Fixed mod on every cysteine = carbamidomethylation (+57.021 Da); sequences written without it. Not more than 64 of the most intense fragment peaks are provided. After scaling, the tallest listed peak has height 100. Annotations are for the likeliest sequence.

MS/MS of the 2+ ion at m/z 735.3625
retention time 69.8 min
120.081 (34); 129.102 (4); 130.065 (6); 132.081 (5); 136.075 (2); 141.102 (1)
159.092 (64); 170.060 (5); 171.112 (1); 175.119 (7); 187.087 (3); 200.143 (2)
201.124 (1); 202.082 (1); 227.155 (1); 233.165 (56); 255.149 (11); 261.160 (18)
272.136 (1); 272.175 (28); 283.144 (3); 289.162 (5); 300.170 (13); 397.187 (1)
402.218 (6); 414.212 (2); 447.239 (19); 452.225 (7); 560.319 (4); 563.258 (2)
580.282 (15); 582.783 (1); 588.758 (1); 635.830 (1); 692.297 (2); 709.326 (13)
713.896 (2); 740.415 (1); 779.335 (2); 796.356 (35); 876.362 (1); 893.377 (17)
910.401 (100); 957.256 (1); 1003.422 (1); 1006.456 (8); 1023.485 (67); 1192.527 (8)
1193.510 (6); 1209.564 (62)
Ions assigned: 175.119: y1 | 289.162: y2 | 452.225: y3 | 580.282: y4 | 709.326: y5 | 796.356: y6 | 910.401: y7 | 1023.485: y8 | 1209.564: y9 | 261.160: b2 | 447.239: b3 | 560.319: b4 | 272.136: y2-NH3 | 563.258: y4-NH3 | 692.297: y5-NH3 | 779.335: y6-NH3 | 893.377: y7-NH3 | 1006.456: y8-NH3 | 1192.527: y9-NH3 | 233.165: a2 | 202.082: NS internal | 272.175: IW-CO internal | 300.170: IW internal | 414.212: WLN internal | 120.081: Imm-F | 136.075: Imm-Y | 159.092: Imm-W
Candidate: FIWLNSEQYNR, probability 0.99
Chemical formula: C68H96N18O19
Calculated monoisotopic mass: 1468.7099 Da
Precursor error: +0.4 ppm
Intensity explained: 90%
Backbone bonds with an ion: 9 of 10
Precursor neutral mass: 1468.710 Da

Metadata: Species: Drosophila melanogaster. Experimental condition: strain: w1118; material: sperm from seminal vesicles; time: 7 days old; medium: cornmeal medium. The peptides result from digestion with trypsin. Acquired on Q Exactive.